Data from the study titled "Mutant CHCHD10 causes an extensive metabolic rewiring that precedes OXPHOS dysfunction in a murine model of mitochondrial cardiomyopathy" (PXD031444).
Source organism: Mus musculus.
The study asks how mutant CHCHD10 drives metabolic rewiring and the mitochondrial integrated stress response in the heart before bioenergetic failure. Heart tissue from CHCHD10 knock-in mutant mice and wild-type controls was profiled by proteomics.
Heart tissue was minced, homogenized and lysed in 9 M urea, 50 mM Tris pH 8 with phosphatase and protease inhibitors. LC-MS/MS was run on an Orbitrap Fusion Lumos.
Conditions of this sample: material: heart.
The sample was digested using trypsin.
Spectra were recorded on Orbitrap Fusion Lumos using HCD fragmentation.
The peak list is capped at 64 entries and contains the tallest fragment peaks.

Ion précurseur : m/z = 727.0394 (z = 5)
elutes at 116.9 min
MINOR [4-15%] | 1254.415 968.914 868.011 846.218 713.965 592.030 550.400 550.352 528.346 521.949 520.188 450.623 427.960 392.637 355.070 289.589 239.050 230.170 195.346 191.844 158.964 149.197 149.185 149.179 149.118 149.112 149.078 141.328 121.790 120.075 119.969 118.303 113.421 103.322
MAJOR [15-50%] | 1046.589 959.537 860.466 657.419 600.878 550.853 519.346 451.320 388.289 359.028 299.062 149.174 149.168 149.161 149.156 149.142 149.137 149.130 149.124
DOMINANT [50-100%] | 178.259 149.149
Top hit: (+304.21)-TLPDEVLTK(+304.21)EVEELILTESK(+304.21)K(+304.21) (prob. 99%)
Mass error: +3.2 ppm
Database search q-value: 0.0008
Protein match: Apoptosis inhibitor 5 (Api5, O35841)
Species: Mus musculus
Neutral mass: 3630.161 Da
Stretches of unproven order: T1-L2, P3-E5, L7-E10, V11-E13, E18-K20
Fragment annotation: 451.320 is y1, 550.352 is y4^2, 600.878 is y5^2, 657.419 is y6^2, 713.965 is y7^2, 519.346 is b2, 860.466 is b5, 959.537 is b6, 868.011 is b10^2, 1046.589 is b13^2